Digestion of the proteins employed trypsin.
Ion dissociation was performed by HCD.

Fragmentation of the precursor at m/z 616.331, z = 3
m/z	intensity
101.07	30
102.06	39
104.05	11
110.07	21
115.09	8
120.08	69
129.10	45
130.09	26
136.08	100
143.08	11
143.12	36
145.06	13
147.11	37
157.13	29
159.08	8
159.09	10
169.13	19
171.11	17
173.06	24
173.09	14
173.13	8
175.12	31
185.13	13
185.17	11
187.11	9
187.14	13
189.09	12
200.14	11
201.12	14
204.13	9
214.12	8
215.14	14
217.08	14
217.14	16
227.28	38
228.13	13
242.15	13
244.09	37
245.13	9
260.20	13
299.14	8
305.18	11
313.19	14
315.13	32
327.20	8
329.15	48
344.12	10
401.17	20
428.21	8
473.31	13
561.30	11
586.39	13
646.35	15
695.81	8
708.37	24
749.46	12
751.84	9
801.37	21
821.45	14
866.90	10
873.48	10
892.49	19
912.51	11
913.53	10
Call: [Carbamyl]-EAAIQVSNVAIFNAATGK
Est. probability: 90%
Modified residues: carbamylation on the N-terminus; Elemental formula: C80H131N23O27; Theoretical neutral mass: 1845.9585 Da; Explained intensity: 40%; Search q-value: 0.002; Measured neutral mass: 1845.971 Da
Fragment ions:
- imm Q, 101.07
- imm E, 102.06
- imm F, 120.08
- y(1)-H2O, 129.10
- y(1)-NH3, 130.09
- a(1), 145.06
- y(1), 147.11
- b(1), 173.06
- y(2)-NH3, 187.11
- y(2), 204.13
- b(2), 244.09
- y(3), 305.18
- int AIQ, 313.19
- b(3), 315.13
- b(4), 428.21
- y(6), 561.30
- y(13)++, 646.35
- y(7), 708.37
- y(8), 821.45
- y(9), 892.49